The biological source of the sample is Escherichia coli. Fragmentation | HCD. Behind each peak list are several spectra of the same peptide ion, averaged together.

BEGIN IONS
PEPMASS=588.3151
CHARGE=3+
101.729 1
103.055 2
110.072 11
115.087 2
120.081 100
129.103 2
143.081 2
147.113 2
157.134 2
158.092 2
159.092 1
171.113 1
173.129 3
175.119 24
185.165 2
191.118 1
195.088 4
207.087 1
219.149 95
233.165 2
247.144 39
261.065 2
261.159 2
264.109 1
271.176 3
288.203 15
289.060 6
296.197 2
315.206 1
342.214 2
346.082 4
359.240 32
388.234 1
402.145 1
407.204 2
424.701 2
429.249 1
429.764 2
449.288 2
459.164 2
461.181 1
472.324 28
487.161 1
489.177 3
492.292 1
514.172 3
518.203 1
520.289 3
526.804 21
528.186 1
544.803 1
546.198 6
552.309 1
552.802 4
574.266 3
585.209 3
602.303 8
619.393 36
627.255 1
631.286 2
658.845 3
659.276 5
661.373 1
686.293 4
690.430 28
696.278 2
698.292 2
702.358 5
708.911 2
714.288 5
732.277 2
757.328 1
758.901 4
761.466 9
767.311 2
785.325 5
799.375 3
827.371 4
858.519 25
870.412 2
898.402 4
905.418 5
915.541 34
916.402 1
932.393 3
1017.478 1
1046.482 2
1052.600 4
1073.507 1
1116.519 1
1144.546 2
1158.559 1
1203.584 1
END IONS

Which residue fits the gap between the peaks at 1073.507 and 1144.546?
The step is 71.039; alanine (A) has residue mass 71.037 and matches it.

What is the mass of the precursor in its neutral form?
Subtract 1.00728 from the m/z and multiply the result by 3: 1761.923 Da.

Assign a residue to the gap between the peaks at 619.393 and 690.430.
The match is alanine (A): gap 71.037, residue mass 71.037.

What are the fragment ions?
y1 +R = 175.119 | y2 +L = 288.203 | y3 +A = 359.240 | y4 +L = 472.324 | y5 +F = 619.393 | y6 +A = 690.430 | y7 +A = 761.466 | y8 +P = 858.519 | y8^2 = 429.764 | y9 +G = 915.541 | y10 +H = 1052.600 | y10^2 = 526.804 | y11 +C(+47.98) = 1203.584 | y11^2 = 602.303 | y12^2 +L = 658.845 | y13^2 +S = 702.358 | y14^2 +I = 758.901 | b2 +FV = 247.144 | b7^2 = 424.701 | b8 +G = 905.418 | b10 +PA = 1073.507 | b11 +A = 1144.546 | y1-NH3 = 158.092 | y2-NH3 = 271.176 | b3-H2O = 342.214 | b4-H2O = 429.249 | a2 = 219.149 | internal-AA-CO = 115.087 | internal-AA = 143.081 | internal-HG = 195.088 | internal-FL-CO = 233.165 | internal-C(+47.98)H-CO = 261.065 | internal-FL = 261.159 | internal-C(+47.98)H = 289.060 | internal-C(+47.98)HG = 346.082 | internal-LC(+47.98)H = 402.145 | internal-LC(+47.98)HG = 459.164 | internal-SLC(+47.98)H = 489.177 | immonium H = 110.072 | immonium F = 120.081

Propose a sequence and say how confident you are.
FVISLC(+47.98)HGPAAFLALR (secure, 99%)